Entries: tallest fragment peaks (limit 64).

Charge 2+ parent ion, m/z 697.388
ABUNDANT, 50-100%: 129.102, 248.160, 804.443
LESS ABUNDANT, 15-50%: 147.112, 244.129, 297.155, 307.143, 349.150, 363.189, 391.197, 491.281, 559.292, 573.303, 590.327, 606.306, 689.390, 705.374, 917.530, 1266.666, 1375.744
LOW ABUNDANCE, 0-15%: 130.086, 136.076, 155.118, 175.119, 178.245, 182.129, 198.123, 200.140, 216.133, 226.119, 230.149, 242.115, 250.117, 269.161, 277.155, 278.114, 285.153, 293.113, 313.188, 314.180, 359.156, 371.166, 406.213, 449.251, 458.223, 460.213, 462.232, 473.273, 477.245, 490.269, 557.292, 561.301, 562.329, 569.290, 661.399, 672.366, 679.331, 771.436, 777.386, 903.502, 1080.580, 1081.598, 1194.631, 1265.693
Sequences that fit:
1. KANYLVVDKDTK (prob. 0.99)
Explained intensity: 74%
Bonds covered: 10 of 11
Explained peaks: 129.102: y(1)-H2O; 130.086: y(1)-NH3; 136.076: immonium Y; 147.112: y(1); 182.129: b(2)-H2O; 200.140: b(2); 216.133: DK-CO internal; 230.149: y(2)-H2O; 244.129: DK internal; 248.160: y(2); 250.117: NY-CO internal; 277.155: YL internal; 278.114: NY internal; 297.155: b(3)-NH3; 314.180: b(3); 349.150: ANY internal; 359.156: DKD internal; 363.189: y(3); 391.197: NYL internal; 449.251: a(4); 458.223: VDKD internal; 460.213: b(4)-NH3; 462.232: ANYL internal; 473.273: y(4)-H2O; 477.245: b(4); 491.281: y(4); 562.329: a(5); 573.303: b(5)-NH3; 590.327: b(5); 606.306: y(5); 661.399: a(6); 672.366: b(6)-NH3; 689.390: b(6); 705.374: y(6); 771.436: b(7)-NH3; 804.443: y(7); 903.502: b(8); 917.530: y(8); 1080.580: y(9); 1194.631: y(10)

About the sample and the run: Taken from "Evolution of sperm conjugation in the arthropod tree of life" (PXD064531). Conditions of this sample: organism: Cuerna striata; material: spermatostyles (pooled from several males); extract: SDS-PAGE gel slice, in-gel tryptic digest; fraction: gel slice 4. Proteins were digested with trypsin. Source instrument: Orbitrap Fusion Lumos.